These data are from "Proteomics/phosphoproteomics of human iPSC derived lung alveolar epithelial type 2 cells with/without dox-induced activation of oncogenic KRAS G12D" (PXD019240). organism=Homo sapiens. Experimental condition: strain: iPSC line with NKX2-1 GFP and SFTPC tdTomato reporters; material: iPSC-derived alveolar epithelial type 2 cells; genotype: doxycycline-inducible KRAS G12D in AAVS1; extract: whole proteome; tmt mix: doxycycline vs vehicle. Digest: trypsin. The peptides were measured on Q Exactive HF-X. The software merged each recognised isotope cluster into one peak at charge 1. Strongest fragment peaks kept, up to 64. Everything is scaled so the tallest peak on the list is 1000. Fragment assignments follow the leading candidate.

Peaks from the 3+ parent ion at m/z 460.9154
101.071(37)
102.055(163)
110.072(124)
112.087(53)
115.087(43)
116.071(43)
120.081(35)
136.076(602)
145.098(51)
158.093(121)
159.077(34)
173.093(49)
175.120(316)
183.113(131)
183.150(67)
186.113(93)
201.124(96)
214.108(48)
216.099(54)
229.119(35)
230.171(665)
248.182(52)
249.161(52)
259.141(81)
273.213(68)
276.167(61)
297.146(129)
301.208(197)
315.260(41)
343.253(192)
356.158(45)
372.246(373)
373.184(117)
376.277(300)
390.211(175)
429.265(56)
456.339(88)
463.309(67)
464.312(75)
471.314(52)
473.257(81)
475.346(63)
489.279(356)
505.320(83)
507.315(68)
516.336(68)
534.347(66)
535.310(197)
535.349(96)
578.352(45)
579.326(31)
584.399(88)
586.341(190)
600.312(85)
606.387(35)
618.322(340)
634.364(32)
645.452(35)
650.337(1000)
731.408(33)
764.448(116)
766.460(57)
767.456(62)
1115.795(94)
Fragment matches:
m/z 650.337: b4
m/z 230.171: intact tag
m/z 136.076: imm. Y
m/z 372.246: b2
m/z 489.279: y4
m/z 618.322: y5
m/z 175.120: y1
m/z 535.310: b3
m/z 301.208: b1
m/z 390.211: y3
m/z 102.055: imm. E
m/z 158.093: y1-17
m/z 373.184: y3-17
m/z 201.124: internal-DI-28
m/z 600.312: y5-18
m/z 259.141: y2-17
m/z 507.315: a3
m/z 273.213: a1
m/z 276.167: y2
m/z 216.099: internal-NT
m/z 112.087: imm. R-17
m/z 229.119: internal-DI
m/z 731.408: y6
Best match: [TMT6plex]-AAYDIEVNTR
Estimated confidence: 0.99
PTMs: a TMT 6/10/11-plex tag on the N-terminus | Formula: C57[13C]4H98N15[15N]O20 | Monoisotopic mass: 1379.7248 Da | Mass error: -0.3 ppm | Bonds covered: 9 of 9 | Organism: Homo sapiens | Residues whose order the peaks leave open: none